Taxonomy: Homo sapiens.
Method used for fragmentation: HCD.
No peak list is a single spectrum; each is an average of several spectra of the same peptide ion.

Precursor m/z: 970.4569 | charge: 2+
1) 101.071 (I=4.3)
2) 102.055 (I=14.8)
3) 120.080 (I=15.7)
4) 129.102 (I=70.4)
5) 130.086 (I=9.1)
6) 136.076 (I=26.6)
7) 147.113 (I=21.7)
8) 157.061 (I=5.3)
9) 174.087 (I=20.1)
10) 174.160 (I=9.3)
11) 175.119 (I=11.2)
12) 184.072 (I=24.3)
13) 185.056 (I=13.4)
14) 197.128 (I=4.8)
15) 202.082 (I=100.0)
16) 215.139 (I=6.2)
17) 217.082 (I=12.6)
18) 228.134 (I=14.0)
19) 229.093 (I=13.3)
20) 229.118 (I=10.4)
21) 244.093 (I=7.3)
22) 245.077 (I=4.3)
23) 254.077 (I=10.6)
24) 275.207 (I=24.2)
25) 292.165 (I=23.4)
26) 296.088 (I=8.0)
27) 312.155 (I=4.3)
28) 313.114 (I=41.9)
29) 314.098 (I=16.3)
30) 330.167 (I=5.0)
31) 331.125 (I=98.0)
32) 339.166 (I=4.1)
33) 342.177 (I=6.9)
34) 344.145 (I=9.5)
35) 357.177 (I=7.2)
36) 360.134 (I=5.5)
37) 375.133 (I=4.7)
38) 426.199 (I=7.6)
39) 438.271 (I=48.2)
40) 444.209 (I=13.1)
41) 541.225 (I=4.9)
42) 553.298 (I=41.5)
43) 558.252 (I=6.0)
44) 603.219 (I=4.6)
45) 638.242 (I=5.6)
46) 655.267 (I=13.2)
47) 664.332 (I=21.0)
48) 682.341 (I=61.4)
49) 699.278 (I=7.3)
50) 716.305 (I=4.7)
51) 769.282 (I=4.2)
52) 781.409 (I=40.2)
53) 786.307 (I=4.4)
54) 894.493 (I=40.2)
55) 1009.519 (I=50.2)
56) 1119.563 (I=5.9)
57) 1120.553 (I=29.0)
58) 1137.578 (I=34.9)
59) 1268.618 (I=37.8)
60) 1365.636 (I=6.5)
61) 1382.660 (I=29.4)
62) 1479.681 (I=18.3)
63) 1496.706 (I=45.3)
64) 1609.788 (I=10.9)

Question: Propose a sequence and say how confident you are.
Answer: NSELNNMQDLVEDYKK (confidence 99%)

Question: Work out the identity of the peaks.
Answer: 101.07 imm. Q, 102.06 imm. E, 129.10 y1-H2O+, 130.09 y1-NH3+, 136.08 imm. Y, 147.11 y1+, 174.09 a2+, 184.07 b2-H2O+, 185.06 b2-NH3+, 202.08 b2+, 217.08 internal-SE, 228.13 internal-LN, 229.09 internal-NN, 229.12 internal-DL, 244.09 internal-QD, 245.08 internal-ED, 275.21 y2+, 292.17 internal-YK, 312.16 internal-SEL-H2O, 313.11 b3-H2O+, 314.10 b3-NH3+, 330.17 internal-SEL, 331.13 b3+, 339.17 internal-ELN-H2O, 342.18 internal-LNN, 344.15 internal-VED, 357.18 internal-ELN, 360.13 internal-NNM, 375.13 internal-MQD, 426.20 b4-H2O+, 438.27 y3+, 444.21 b4+, 541.23 b5-NH3+, 553.30 y4+, 558.25 b5+, 655.27 b6-NH3+, 664.33 y5-H2O+, 682.34 y5+, 781.41 y6+, 786.31 b7-NH3+, 894.49 y7+, 1009.52 y8+, 1119.56 y9-H2O+, 1120.55 y9-NH3+, 1137.58 y9+, 1268.62 y10+, 1365.64 y11-NH3+, 1382.66 y11+, 1479.68 y12-NH3+, 1496.71 y12+, 1609.79 y13+

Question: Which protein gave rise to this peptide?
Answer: Keratin, type II cytoskeletal 2 epidermal (KRT2, P35908), residues 251 to 266.

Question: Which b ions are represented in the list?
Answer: b2, b3, b4 and b5.